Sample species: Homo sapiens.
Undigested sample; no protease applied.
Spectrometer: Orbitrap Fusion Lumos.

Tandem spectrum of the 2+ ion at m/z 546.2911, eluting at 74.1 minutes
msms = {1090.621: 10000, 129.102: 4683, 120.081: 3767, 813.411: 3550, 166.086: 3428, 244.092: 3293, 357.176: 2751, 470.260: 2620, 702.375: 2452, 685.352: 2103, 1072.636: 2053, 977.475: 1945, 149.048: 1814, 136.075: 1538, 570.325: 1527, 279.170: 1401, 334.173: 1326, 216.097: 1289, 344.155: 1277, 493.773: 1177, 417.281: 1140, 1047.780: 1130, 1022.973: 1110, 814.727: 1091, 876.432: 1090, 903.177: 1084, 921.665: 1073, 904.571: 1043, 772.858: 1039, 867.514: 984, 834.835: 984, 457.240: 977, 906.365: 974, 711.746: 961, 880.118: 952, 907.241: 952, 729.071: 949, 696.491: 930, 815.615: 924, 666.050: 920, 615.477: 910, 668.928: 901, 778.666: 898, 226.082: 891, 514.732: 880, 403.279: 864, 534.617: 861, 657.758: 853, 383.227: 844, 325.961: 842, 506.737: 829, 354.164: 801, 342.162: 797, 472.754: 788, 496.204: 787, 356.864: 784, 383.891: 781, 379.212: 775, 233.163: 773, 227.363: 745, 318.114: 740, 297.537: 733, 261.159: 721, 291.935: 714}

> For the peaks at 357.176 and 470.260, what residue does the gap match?
The residue mass of leucine or isoleucine (L/I) is 113.084, which matches the gap of 113.084.

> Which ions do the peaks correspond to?
y1 +F 166.086
y2 +L 279.170
b2 +NE 244.092
b3 +I 357.176
b4 +L 470.260
b6 +SQ 685.352
b7 +Q 813.411
y2-H2O 261.159
b2-H2O 226.082
a2 216.097
int. SQQ 344.155
int. LSQQ 457.240
imm(F) 120.081

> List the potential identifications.
#1 NEILSQQLF, probability 0.99

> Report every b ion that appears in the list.
b2, b3, b4, b6 and b7.

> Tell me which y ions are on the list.
y1 and y2.